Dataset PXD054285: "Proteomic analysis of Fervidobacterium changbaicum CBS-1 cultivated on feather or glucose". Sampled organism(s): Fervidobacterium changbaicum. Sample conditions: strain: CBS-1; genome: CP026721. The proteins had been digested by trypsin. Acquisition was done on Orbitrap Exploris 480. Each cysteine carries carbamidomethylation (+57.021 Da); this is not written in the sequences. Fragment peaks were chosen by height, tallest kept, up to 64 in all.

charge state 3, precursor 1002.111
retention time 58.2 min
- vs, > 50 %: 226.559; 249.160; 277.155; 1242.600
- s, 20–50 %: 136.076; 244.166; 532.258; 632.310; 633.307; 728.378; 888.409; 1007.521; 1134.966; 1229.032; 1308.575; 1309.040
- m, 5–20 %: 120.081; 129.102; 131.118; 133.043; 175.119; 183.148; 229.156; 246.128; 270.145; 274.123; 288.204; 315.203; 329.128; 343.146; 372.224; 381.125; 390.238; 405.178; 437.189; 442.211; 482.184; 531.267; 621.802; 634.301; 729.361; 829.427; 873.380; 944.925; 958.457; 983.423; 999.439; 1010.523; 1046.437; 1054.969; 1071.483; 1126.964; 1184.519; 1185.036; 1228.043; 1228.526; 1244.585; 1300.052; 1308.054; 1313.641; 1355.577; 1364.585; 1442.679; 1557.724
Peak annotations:
129.102 y1-H2O
133.043 imm(C(cam))
136.076 imm(Y)
244.166 y2
246.128 internal IC-CO
249.160 a2
274.123 internal IC
277.155 b2
315.203 y3
372.224 y4
381.125 internal CGY
390.238 b3
437.189 internal YIC
532.258 y5
621.802 y11^2
728.378 y7
888.409 y8
944.925 y17^2
1054.969 y19^2
1184.519 y21^2
1228.043 y22^2
1228.526 b21-NH3^2
1229.032 b21-NH3^2 iso1
1242.600 y11
1308.054 y23^2
1313.641 y12
1355.577 y24-H2O^2
1364.585 y24^2
1442.679 y13
1557.724 y14
Proposed peptides:
1) IYICSVCGYTTEDEAPEKCPVCGAPK - 0.99
Mods: only the fixed ones; Share of listed intensity explained: 57%; Backbone bonds with an ion: 16 of 25; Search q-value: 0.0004; Protein match: Rubrerythrin (CBS1_00155, A0ABX5QPG5); Species: Fervidobacterium changbaicum; Residues whose order the peaks leave open: I1-Y2, V6-C7, G8-Y9, T10-E12, P16-K18, P20-V21, P25-K26